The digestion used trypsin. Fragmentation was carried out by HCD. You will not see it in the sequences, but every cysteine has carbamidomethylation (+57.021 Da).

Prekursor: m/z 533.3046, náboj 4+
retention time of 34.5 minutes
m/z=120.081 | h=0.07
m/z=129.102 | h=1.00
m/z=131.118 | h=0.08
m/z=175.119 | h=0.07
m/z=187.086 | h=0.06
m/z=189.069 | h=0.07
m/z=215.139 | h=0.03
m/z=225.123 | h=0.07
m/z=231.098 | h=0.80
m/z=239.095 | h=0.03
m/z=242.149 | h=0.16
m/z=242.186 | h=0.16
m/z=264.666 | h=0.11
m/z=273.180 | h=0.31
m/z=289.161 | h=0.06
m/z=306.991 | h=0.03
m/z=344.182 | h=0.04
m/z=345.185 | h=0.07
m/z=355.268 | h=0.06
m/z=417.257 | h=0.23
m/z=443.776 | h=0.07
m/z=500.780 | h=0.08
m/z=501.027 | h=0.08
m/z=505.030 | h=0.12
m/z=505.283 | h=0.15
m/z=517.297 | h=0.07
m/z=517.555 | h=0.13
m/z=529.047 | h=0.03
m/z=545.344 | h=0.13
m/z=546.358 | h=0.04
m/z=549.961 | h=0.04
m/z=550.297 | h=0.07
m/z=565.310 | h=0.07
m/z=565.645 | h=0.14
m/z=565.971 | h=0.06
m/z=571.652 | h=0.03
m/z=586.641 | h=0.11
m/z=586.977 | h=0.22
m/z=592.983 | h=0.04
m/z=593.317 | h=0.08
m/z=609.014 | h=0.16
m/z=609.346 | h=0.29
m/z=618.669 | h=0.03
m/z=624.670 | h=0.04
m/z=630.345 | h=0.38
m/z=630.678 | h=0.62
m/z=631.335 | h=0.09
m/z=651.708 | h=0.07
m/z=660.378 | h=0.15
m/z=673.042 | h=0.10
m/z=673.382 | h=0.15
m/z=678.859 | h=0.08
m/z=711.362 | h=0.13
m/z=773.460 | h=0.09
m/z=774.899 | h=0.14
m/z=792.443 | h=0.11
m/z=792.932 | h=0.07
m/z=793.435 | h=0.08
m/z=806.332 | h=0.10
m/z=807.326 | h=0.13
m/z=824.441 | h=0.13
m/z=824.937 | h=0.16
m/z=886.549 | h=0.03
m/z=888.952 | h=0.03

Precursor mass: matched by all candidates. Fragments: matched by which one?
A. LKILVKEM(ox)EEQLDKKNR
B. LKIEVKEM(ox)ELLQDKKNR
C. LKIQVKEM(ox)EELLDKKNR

C
Counting the matched b and y ions gives 12 for A, 11 for B and 17 for C.

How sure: 99%
Annotated peaks:
y1	175.119
b2	242.186
y4-NH3^2+	264.666
y4^2+	273.180
y2	289.161
b3	355.268
y3	417.257
y7^2+	443.776
y16^4+	505.030
y16^4+ isotope	505.283
prec-NH3^4+	529.047
y4	545.344
y13^3+	549.961
y13^3+ isotope	550.297
y15^3+	630.345
y15^3+ isotope	630.678
y5	660.378
y16^3+	673.042
y16^3+ isotope	673.382
y6	773.460
y12^2+	774.899
y13-CH4SO^2+	792.443
b13^2+	793.435
y13^2+	824.441
y13^2+ isotope	824.937
y7	886.549